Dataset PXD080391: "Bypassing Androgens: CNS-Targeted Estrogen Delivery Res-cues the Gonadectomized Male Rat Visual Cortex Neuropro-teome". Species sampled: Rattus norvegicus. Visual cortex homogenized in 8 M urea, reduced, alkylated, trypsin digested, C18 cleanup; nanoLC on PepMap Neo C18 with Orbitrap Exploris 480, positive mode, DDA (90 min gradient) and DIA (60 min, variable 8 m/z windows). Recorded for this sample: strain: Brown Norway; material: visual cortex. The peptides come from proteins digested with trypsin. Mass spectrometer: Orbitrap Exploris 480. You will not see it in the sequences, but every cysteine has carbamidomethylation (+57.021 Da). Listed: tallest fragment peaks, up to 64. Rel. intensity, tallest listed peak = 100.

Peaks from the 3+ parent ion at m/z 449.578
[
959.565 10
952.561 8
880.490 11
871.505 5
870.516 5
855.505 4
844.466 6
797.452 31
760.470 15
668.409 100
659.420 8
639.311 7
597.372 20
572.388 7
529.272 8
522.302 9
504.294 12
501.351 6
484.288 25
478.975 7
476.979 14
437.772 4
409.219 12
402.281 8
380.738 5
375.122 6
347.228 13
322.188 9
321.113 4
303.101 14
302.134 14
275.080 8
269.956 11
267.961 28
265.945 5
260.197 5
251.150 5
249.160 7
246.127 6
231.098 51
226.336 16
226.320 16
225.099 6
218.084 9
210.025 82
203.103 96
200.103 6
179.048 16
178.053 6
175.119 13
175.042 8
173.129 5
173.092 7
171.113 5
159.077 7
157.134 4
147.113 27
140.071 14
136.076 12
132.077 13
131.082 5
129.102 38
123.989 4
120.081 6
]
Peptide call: NCIAQTSAVVKR (90%)
Mods: only the fixed ones
Share of listed intensity explained: 9%
Bond coverage: 8 of 11
Order not shown by the fragments: N1-C2, A4-Q5, V10-K11
Fragment matches: y1 = 175.119, y3 = 402.281, y4 = 501.351, y5 = 572.388, y6 = 659.420, y7 = 760.470, y7^2 = 380.738, y9 = 959.565, b2 = 275.080, y8-H2O = 870.516, y8-NH3 = 871.505